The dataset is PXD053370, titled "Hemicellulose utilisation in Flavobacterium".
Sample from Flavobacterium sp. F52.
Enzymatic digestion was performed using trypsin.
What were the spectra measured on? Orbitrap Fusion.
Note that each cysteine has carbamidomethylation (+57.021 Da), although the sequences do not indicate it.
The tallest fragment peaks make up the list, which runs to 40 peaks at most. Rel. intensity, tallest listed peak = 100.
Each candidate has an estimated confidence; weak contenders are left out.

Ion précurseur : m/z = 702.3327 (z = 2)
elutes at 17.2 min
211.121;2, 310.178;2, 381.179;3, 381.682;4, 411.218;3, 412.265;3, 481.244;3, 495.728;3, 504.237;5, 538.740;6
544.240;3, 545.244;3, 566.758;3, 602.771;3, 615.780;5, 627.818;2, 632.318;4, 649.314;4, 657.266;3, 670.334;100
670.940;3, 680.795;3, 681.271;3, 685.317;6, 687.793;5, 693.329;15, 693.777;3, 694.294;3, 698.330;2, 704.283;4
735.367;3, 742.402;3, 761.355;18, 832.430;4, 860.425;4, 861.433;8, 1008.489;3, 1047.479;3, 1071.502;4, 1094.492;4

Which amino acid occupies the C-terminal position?
K, that is, lysine.

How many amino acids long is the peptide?
It has 11 residues.

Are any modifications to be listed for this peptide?
Yes, the peptide is modified: oxidation on M8.

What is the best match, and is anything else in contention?
AREQFEVM[+15.9949]SYK
P(correct): 99%
Alternatives: nothing close

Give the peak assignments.
211.121 = b2-NH3; 310.178 = y2; 381.179 = b6^2; 495.728 = b8-NH3^2; 504.237 = b8^2; 538.740 = b9-H2O^2; 544.240 = y4; 632.318 = b5; 670.334 = prec-CH4SO^2; 693.329 = prec-H2O^2; 761.355 = b6; 832.430 = a7; 860.425 = b7; 1047.479 = y8; 1094.492 = b9